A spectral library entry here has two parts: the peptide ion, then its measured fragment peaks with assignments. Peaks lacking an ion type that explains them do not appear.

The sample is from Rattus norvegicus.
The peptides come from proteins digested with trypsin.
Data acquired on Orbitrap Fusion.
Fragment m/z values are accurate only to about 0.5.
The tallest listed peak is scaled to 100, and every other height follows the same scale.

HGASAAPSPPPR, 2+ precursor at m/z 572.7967
- 1007.5(100) y11
- 721.7(56) y7
- 553.2(18) y5
- 466.0(20) y4
- 266.0(19) b3
- 248.1(18) b3-H2O or b6(2+)
- 195.0(47) b2
Match probability: 0.99

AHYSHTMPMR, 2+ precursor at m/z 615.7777
- 1023.5(27) y8 isotope
- 1022.5(52) y8
- 860.5(26) y7 isotope
- 859.4(54) y7
- 772.4(22) y6
- 635.3(27) y5
- 403.1(17) y3
- 386.2(21) y3-NH3
- 372.1(25) b3
- 288.2(17) y2-H2O
- 209.1(100) b2
- 181.1(27) a2
- 175.1(29) y1
- 158.0(9) y1-NH3
- 136.1(60) immonium Y
Match probability: 0.99

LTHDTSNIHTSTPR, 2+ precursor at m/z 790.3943
- 1365.7(39) y12
- 1228.7(100) y11
- 1114.7(30) y10 isotope
- 1113.6(84) y10
- 1012.5(31) y9
- 925.3(43) y8
- 733.8(36) y13(2+)
- 698.3(51) y6
- 568.0(64) b5
- 352.1(35) b3
- 334.2(38) b3-H2O
Match probability: 0.99

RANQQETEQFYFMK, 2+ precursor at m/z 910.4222
- 1232.6(55) b10
- 1086.6(46) b9 isotope
- 1085.6(78) b9
- 957.5(51) b8
- 828.4(43) b7
- 727.4(38) b6
- 616.9(79) b10(2+)
- 598.3(34) b5
- 588.2(42) y4
- 543.2(44) b9(2+)
- 470.2(40) b4
- 425.2(38) y3
- 278.2(48) y2
- 147.0(72) y1
- 136.0(77) immonium Y
- 129.1(76) a1
- 120.2(100) immonium F
Match probability: 0.99